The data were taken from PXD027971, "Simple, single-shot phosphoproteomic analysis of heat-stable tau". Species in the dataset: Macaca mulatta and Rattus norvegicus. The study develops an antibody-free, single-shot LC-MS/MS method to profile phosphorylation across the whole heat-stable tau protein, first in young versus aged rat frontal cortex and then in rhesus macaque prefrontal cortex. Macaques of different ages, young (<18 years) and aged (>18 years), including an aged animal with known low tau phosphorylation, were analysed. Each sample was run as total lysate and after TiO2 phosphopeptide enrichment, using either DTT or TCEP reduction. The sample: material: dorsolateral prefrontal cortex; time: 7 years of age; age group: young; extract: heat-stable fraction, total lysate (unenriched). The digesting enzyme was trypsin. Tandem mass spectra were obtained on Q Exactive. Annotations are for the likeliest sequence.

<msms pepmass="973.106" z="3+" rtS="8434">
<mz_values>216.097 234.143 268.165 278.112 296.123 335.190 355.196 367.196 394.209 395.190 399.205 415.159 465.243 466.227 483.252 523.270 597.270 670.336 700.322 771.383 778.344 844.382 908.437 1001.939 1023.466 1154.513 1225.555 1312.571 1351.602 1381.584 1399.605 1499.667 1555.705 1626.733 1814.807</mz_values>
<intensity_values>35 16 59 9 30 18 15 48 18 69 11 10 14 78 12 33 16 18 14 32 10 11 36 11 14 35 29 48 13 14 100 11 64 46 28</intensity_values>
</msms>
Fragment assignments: 234.143 y2, 335.190 y3, 523.270 y5, 670.336 y6, 771.383 y7, 908.437 y8, 1023.466 y9, 1154.513 y10, 1225.555 y11, 1312.571 y12, 1399.605 y13, 1555.705 y15, 778.344 y15²⁺, 1626.733 y16, 1814.807 y18, 1001.939 y20²⁺, 1351.602 y27²⁺, 216.097 b2, 483.252 b5, 844.382 b8, 1381.584 y13-H2O, 296.123 b3-NH3, 394.209 b4-H2O, 395.190 b4-NH3, 465.243 b5-H2O, 466.227 b5-NH3, 597.270 b6-NH3, 268.165 int(PVA), 355.196 int(SPVA), 399.205 int(PVAM)
Peptide call: QSPVAMETASTGMAGVSSAMDHTFSTTSK (very high)
Modified residues: none; Formula: C119H193N33O46S3; Monoisotopic mass: 2916.2940 Da; Matched intensity: 91%; Backbone bonds with an ion: 18 of 28; Protein: Reticulon (RTN1, I2CY00); Precursor neutral mass: 2916.296 Da